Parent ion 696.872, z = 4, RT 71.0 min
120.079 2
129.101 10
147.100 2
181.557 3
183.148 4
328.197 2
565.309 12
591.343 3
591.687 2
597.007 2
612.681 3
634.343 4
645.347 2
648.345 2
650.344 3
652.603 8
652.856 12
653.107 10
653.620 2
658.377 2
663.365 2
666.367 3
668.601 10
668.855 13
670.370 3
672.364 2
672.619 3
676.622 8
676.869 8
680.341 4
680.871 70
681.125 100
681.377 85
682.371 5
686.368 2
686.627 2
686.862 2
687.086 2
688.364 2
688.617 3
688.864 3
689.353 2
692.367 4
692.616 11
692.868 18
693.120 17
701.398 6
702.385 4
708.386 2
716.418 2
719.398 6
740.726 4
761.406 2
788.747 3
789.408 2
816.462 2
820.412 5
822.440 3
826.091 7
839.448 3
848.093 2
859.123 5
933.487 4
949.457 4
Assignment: KVFERC(+57.02)ELARTLKRLGM(+15.99)DGYRGI
Est. probability: 0.90
Other possibilities: none in contention
Backbone bonds with an ion: 6 of 22 | Source protein: Lysozyme C (LYZ, P61626) | Position in protein: 19-41 | Species: Homo sapiens | Neutral mass: 2783.459 Da
Fragment ions: 565.31 (y5) | 680.34 (y6) | 612.68 (y16+++) | 820.41 (b6) | 949.46 (b7) | 645.35 (b10++) | 816.46 (b13++) | 702.39 (b17+++) | 740.73 (b18+++) | 328.20 (y3-NH3) | 688.86 (y12-H2O++) | 686.86 (b11-H2O++) | 680.87 (prec-CH4SO++++) | 692.37 (prec-H2O++++) | 692.62 (prec-NH3++++) | 120.08 (imm(F)) | 681.13 (prec-CH4SO++++ iso1) | 681.38 (prec-CH4SO++++ iso2) | 692.87 (prec-NH3++++ iso1) | 693.12 (prec-NH3++++ iso2)

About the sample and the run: Species sampled: Homo sapiens. Sample details: material: tear fluid; extract: endogenous peptides (10 kDa filtrate). No digest: the peptides were measured without adding a protease. MS/MS on Orbitrap Eclipse, fragmentation by HCD.